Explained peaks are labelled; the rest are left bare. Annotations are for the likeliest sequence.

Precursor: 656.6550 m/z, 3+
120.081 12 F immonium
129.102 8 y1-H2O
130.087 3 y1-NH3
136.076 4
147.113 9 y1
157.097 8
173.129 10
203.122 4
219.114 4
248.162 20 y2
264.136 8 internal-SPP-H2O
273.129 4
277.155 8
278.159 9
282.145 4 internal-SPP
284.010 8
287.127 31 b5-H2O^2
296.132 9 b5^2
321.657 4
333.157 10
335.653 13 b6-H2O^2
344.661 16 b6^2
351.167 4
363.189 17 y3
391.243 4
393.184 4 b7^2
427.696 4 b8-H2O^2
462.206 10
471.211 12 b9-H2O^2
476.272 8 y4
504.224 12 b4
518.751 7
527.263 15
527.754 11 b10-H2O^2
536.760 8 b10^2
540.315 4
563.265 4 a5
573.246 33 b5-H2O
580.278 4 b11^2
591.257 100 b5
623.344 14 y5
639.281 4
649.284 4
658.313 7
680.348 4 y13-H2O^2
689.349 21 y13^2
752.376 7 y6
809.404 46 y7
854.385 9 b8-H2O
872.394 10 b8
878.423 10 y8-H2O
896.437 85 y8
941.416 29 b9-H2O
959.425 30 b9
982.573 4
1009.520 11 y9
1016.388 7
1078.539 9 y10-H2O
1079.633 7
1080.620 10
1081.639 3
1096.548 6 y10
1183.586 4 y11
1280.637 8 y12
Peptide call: REM(+15.99)ASPPSSLSGEFLDTK
ID confidence: firm
Mods: oxidation on M3
Intensity explained: 80%
Protein's organism: Homo sapiens
Observed mass: 1966.943 Da
Order not fixed by the main ion series: R1-A4

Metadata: Sample species: Homo sapiens. Peptides were produced with trypsin as the protease. Acquired with HCD fragmentation.